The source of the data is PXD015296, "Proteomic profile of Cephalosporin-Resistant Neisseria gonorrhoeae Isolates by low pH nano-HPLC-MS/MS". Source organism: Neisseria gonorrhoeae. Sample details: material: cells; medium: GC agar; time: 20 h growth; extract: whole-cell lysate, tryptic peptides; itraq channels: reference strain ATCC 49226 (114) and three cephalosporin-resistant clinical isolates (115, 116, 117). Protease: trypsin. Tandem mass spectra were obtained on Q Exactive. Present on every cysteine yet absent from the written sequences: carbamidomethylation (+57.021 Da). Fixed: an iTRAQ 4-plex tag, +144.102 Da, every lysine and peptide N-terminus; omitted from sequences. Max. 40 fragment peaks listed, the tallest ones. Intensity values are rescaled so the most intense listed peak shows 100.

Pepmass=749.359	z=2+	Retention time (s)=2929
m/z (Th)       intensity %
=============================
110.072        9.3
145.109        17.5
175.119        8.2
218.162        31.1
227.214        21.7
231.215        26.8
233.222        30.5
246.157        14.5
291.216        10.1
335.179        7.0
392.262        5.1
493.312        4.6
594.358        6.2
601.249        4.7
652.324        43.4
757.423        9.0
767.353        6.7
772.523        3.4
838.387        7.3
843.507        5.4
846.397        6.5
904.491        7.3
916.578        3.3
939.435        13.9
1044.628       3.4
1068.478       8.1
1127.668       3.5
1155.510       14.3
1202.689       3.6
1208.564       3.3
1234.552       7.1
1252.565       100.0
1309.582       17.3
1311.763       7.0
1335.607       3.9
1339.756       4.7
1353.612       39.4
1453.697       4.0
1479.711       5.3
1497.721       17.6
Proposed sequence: TPSETADFMQAR
Certainty: almost certain
Chemical formula: C60[13C]3H100N17[15N]O22S | Protein: Glycine--tRNA ligase beta subunit (glyS, Q5F4Y7) | Residues: 519-530 | Species: Neisseria gonorrhoeae
Assignments:
145.109 → tag ion
175.119 → y1
218.162 → a1
246.157 → b1
601.249 → int PSETAD
652.324 → y5
767.353 → y6
838.387 → y7
846.397 → b7
939.435 → y8
1068.478 → y9
1155.510 → y10
1234.552 → b10-H2O
1252.565 → b10
1497.721 → p